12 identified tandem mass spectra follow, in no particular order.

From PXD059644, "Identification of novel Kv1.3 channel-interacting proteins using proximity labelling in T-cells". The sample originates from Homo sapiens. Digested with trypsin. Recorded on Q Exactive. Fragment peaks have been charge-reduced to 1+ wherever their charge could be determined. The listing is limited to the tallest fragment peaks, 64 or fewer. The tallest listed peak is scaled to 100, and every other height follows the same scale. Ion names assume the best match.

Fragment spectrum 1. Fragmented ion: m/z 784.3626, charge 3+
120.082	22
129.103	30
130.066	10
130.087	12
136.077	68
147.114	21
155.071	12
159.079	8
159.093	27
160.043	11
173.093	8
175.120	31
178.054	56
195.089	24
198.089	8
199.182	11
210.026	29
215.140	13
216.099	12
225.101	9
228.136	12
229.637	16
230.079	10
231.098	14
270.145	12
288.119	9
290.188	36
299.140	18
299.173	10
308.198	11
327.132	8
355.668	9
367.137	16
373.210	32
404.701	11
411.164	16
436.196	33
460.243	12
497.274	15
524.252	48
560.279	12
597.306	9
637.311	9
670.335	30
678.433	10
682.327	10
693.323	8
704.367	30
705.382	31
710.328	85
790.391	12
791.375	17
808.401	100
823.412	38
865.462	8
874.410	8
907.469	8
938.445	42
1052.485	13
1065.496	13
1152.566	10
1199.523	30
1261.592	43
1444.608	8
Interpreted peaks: 129.103 = y1-H2O+; 130.066 = y2-NH3++; 130.087 = y1-NH3+; 147.114 = y1+; 159.079 = GT internal; 159.093 = immonium W; 195.089 = b2+; 225.101 = HS internal; 230.079 = DN internal; 355.668 = b6++; 373.210 = y3+; 404.701 = y7++; 411.164 = b4+; 436.196 = PNHS internal; 460.243 = y4+; 524.252 = b5+; 597.306 = y5+; 710.328 = b6+; 790.391 = y7-H2O+; 791.375 = y7-NH3+; 808.401 = y7+; 823.412 = b7+; 907.469 = y8+; 938.445 = b8+; 1052.485 = b9+; 1152.566 = y11+; 1199.523 = b10+; 1444.608 = b13+
Potential peptides:
1. HGTDLWIDNM[+15.9949]SSAVPNHSPEK [very high, 99%]
Mods: oxidation on M10
Chemical formula: C100H151N29O35S
Cleavages seen: 14 of 20

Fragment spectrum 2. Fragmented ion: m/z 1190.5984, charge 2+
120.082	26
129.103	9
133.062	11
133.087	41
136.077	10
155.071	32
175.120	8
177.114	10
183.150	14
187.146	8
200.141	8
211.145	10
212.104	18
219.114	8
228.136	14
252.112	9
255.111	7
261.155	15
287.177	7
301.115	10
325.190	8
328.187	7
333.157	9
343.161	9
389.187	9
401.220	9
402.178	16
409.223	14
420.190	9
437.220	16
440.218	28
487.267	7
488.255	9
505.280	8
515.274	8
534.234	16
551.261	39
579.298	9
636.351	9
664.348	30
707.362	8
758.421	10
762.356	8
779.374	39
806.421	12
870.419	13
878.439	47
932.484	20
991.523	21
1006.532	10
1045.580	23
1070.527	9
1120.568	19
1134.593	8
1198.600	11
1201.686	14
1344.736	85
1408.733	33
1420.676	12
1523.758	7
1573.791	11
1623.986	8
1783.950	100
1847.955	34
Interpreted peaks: 120.082 = immonium F; 136.077 = immonium Y; 175.120 = y1+; 219.114 = b2+; 333.157 = b3+; 402.178 = b4-H2O+; 420.190 = b4+; 579.298 = y5+; 707.362 = y6+; 806.421 = y7-CH4SO+; 870.419 = y7+; 1006.532 = y9-CH4SO+; 1070.527 = y9+; 1134.593 = y10-CH4SO+; 1198.600 = y10+; 1344.736 = y12-CH4SO+; 1408.733 = y12+; 1523.758 = y13+; 1783.950 = y16-CH4SO+; 1847.955 = y16+
Potential peptides:
1. FANSLPINDPLQTVYQLM[+15.9949]SGR [very high, 99%]
Mods: oxidation on M18
Chemical formula: C105H166N28O33S
Cleavages seen: 12 of 20

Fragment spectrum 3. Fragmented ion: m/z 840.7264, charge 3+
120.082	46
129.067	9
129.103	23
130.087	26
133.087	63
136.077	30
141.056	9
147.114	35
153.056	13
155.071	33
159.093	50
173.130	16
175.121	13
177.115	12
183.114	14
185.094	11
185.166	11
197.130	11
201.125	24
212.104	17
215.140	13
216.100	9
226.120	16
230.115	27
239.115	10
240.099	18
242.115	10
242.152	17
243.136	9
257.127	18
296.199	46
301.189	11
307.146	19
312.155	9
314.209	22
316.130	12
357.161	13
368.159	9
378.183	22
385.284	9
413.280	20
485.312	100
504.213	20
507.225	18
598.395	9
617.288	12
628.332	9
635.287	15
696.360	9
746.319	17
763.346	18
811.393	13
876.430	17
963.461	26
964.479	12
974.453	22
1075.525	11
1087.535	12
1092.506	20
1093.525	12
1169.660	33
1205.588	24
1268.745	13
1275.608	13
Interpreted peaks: 129.103 = y1-H2O+; 130.087 = y1-NH3+; 147.114 = y1+; 159.093 = immonium W; 307.146 = y2+; 357.161 = b3-H2O+; 378.183 = y3+; 504.213 = b4+; 507.225 = y4+; 635.287 = y5+; 746.319 = y6-NH3+; 763.346 = y6+; 876.430 = y7+; 963.461 = y8+; 1092.506 = y9+; 1205.588 = y10+
Potential peptides:
1. TSWELQDAQQQLESLQQEAC[+57.0215]K [very high, 99%]
Mods: carbamidomethylation on C20
Chemical formula: C105H166N30O40S
Cleavages seen: 11 of 20

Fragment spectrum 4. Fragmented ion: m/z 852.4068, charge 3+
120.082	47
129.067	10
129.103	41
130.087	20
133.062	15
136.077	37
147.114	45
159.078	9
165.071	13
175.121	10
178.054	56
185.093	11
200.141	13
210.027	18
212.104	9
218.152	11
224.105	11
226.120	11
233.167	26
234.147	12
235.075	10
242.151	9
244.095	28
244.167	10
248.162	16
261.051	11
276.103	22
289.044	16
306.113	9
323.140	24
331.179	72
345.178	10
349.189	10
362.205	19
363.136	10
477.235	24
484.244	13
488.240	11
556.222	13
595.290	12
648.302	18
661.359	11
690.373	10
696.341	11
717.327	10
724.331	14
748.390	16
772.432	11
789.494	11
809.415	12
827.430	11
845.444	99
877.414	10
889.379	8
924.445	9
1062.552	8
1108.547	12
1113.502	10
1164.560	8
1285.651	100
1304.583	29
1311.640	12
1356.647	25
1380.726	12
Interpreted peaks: 129.103 = y1-H2O+; 130.087 = y1-NH3+; 147.114 = y1+; 159.078 = b2+; 226.120 = APG internal; 234.147 = y2+; 306.113 = b3+; 331.179 = y6++; 345.178 = y3-NH3+; 362.205 = y3+; 363.136 = SM[+15.9949]Q internal; 477.235 = y4+; 484.244 = PSALD internal; 661.359 = y6+; 748.390 = y7+; 827.430 = y8-H2O+; 845.444 = y8+; 1285.651 = y13+
Potential peptides:
1. ASM[+15.9949]QLEETGVHAPGASQPSALDQSK [high, 90%]
Mods: oxidation on M3
Chemical formula: C105H171N31O41S
Cleavages seen: 10 of 24

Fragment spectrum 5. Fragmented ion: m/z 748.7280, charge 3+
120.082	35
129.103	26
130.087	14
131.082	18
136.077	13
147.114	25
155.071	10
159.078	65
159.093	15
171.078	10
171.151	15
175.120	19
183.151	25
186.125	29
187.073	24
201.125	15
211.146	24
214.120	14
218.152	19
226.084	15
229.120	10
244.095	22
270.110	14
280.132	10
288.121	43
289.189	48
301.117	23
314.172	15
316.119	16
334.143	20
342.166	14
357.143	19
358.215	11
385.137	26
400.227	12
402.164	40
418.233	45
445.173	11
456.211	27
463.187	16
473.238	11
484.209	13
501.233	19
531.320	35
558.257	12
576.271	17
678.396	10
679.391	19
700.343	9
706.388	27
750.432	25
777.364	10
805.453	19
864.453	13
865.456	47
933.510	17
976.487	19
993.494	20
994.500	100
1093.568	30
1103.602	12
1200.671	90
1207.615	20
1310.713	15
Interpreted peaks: 120.082 = immonium F; 159.093 = immonium W; 175.120 = y1+; 706.388 = y6+; 805.453 = y7+; 933.510 = y8+; 1103.602 = y10+; 1200.671 = y11+; 1310.713 = y12-H2O+
Potential peptides:
1. GSVPLFWEQPGLQVGSHHLR [high, 90%]
Mods: none
Chemical formula: C103H154N30O27
Cleavages seen: 6 of 19

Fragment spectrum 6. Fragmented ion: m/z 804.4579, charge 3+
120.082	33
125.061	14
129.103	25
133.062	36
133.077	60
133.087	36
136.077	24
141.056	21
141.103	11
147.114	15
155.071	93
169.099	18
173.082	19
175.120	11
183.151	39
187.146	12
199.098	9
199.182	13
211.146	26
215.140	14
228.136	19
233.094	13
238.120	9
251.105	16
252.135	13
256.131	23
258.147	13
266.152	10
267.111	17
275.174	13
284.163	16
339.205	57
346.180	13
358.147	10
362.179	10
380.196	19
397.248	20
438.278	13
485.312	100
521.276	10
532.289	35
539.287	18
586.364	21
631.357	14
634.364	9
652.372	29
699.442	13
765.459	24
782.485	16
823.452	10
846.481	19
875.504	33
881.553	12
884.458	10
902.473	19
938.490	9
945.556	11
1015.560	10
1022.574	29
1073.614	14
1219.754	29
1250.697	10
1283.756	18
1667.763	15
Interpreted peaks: 129.103 = y1-H2O+; 136.077 = immonium Y; 147.114 = y1+; 233.094 = b2-H2O+; 238.120 = PAS-H2O internal; 251.105 = b2+; 256.131 = PAS internal; 258.147 = y2-NH3+; 266.152 = PSV-H2O internal; 275.174 = y2+; 284.163 = PSV internal; 339.205 = PIQ internal; 346.180 = b3-H2O+; 362.179 = M[+15.9949]LT internal; 397.248 = PSVI internal; 438.278 = PIQV internal; 485.312 = y4+; 532.289 = b5+; 539.287 = PASPSV internal; 586.364 = y5+; 699.442 = y6+; 782.485 = y7-CH4SO+; 846.481 = y7+; 881.553 = y8-CH4SO+; 884.458 = b9-H2O+; 902.473 = b9+; 945.556 = y8+; 1015.560 = b10+; 1073.614 = y9+; 1219.754 = y11-CH4SO+; 1283.756 = y11+
Potential peptides:
1. YSLPASPSVILPIQVM[+15.9949]LTPLQK [very high, 99%]
Mods: oxidation on M16
Chemical formula: C112H187N25O31S
Cleavages seen: 13 of 21

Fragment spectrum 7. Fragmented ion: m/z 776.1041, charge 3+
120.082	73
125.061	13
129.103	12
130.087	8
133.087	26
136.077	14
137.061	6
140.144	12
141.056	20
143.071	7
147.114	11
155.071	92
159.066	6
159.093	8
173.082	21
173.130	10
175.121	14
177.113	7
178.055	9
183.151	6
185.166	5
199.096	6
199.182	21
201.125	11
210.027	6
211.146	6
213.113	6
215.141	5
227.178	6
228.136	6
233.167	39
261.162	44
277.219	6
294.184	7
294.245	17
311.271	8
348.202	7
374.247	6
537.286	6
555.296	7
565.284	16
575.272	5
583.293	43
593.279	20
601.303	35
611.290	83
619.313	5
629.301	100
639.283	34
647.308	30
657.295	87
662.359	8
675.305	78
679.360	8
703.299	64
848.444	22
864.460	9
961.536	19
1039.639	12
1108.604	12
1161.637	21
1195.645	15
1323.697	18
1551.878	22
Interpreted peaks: 120.082 = immonium F; 129.103 = y1-H2O+; 130.087 = y1-NH3+; 147.114 = y1+; 233.167 = a2+; 261.162 = b2+; 294.184 = y2+; 374.247 = b3+; 864.460 = y7+; 1161.637 = y10+
Potential peptides:
1. FLIIPLHSLMPTVNQTQVFK [high, 90%]
Mods: none
Chemical formula: C110H176N26O27S
Cleavages seen: 6 of 19

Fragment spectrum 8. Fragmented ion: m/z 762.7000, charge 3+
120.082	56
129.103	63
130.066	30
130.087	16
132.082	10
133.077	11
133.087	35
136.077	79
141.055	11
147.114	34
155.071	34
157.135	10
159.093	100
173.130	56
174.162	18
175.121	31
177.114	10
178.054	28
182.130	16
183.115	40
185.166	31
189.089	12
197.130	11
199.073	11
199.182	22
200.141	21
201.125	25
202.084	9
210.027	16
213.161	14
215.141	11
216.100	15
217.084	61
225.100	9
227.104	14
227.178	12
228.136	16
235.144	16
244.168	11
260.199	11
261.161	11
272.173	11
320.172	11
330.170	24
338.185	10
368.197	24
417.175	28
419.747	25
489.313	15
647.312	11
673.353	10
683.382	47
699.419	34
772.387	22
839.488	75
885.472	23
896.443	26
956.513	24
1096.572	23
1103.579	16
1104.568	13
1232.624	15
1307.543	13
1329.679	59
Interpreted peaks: 120.082 = immonium F; 173.130 = a2+; 175.121 = y1+; 183.115 = b2-H2O+; 201.125 = b2+; 272.173 = y2+; 320.172 = b3-H2O+; 338.185 = b3+; 772.387 = y6+; 885.472 = y7+; 956.513 = y8+; 1103.579 = y9+; 1232.624 = y10+; 1329.679 = y11+
Potential peptides:
1. SIHSFM[+15.9949]THPEFAIEEELPR [very high, 99%]
Mods: oxidation on M6
Chemical formula: C102H152N26O32S
Cleavages seen: 10 of 18

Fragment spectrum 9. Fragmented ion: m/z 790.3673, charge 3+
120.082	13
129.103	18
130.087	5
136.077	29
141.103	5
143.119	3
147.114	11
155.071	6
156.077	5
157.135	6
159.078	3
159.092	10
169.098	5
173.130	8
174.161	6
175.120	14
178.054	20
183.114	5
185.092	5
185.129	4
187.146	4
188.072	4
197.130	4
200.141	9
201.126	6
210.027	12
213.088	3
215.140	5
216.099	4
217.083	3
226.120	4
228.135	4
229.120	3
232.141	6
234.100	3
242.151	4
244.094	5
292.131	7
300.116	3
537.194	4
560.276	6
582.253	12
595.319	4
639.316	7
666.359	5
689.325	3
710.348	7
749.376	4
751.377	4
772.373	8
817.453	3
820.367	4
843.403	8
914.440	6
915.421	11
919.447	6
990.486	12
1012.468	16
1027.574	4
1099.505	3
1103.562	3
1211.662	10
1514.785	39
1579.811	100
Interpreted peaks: 129.103 = y1-H2O+; 130.087 = y1-NH3+; 136.077 = immonium Y; 147.114 = y1+; 560.276 = y4+; 689.325 = y5+; 772.373 = b7+; 843.403 = b8+; 914.440 = b9+; 915.421 = y7+; 1012.468 = y8+; 1099.505 = y9+
Potential peptides:
1. YPPSQAQAALQDSPPEEYSYK [high, 90%]
Mods: none
Chemical formula: C106H153N25O37
Cleavages seen: 9 of 20

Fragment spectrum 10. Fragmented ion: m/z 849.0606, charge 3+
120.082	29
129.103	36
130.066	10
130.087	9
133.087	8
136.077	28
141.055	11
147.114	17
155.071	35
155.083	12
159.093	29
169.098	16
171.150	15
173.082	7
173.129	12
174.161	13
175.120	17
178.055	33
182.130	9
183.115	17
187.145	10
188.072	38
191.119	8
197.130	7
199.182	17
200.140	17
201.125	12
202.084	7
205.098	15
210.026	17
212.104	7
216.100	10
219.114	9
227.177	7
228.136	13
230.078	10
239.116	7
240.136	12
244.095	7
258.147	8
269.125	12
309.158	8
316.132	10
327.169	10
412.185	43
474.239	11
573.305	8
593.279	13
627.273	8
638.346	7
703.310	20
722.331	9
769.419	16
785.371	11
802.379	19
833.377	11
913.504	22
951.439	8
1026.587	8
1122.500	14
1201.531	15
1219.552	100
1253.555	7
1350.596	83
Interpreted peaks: 120.082 = immonium F; 129.103 = y1-H2O+; 130.087 = y1-NH3+; 147.114 = y1+; 202.084 = a2+; 230.078 = b2+; 240.136 = PAA internal; 244.095 = AGD internal; 258.147 = y2-H2O+; 269.125 = PGN internal; 309.158 = PTQ-H2O internal; 327.169 = PTQ internal; 412.185 = PAAGD internal; 474.239 = PTQF internal; 573.305 = PTQFV internal; 593.279 = y5+; 627.273 = PGNTQE internal; 703.310 = b6+; 722.331 = y6+; 802.379 = b7+; 951.439 = y8+; 1122.500 = y10+; 1201.531 = y11-H2O+; 1219.552 = y11+
Potential peptides:
1. DNPTQFVPAAGDIPGNTQESTEEK [high, 90%]
Mods: none
Chemical formula: C107H165N29O43
Cleavages seen: 9 of 23

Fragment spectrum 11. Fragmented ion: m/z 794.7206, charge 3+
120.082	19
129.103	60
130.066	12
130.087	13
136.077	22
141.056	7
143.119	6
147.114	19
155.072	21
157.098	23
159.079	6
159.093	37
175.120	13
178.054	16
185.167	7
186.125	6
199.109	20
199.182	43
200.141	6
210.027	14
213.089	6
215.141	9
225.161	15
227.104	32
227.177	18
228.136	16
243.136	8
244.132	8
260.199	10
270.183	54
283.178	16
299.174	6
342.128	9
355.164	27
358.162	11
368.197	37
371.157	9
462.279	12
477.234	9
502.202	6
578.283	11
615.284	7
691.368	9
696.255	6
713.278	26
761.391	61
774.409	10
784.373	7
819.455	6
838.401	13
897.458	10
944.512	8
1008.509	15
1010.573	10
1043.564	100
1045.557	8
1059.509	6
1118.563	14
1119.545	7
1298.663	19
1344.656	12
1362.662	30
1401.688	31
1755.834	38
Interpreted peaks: 129.103 = a2+; 130.087 = y1-NH3+; 147.114 = y1+; 157.098 = b2+; 260.199 = y2+; 270.183 = b3+; 283.178 = PGK internal; 355.164 = PEQ internal; 358.162 = LED internal; 371.157 = PSDA internal; 462.279 = y4+; 502.202 = PSDAM internal; 615.284 = PSDAML internal; 761.391 = y7+; 1043.564 = y10+; 1344.656 = y13+; 1401.688 = y14+; 1755.834 = y17+
Potential peptides:
1. GVLLEDPEQGGEDPGKPSDAMLK [high, 90%]
Mods: none
Chemical formula: C101H164N26O38S
Cleavages seen: 10 of 22

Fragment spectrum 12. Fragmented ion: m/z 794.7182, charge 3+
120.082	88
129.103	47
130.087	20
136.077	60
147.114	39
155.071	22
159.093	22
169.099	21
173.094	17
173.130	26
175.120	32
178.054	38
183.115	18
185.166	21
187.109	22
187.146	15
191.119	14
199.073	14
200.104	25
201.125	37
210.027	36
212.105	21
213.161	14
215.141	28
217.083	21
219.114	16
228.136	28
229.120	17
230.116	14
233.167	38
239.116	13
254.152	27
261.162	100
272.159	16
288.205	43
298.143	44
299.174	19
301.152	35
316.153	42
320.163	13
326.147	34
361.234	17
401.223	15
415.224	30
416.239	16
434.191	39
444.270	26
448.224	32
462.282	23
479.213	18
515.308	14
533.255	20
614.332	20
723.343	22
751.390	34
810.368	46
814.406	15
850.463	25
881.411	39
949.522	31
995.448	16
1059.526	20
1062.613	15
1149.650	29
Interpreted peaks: 129.103 = y1-H2O+; 130.087 = y1-NH3+; 147.114 = y1+; 159.093 = immonium W; 169.099 = b2-H2O+; 187.109 = b2+; 298.143 = b3-H2O+; 301.152 = VSN internal; 316.153 = b3+; 415.224 = b4+; 448.224 = y3+; 723.343 = y6+; 810.368 = y7+; 881.411 = y8+; 995.448 = y9+
Potential peptides:
1. VSEVIGTVSNTTAQNASSSTWDK [high, 90%]
Mods: none
Chemical formula: C99H160N28O40
Cleavages seen: 9 of 22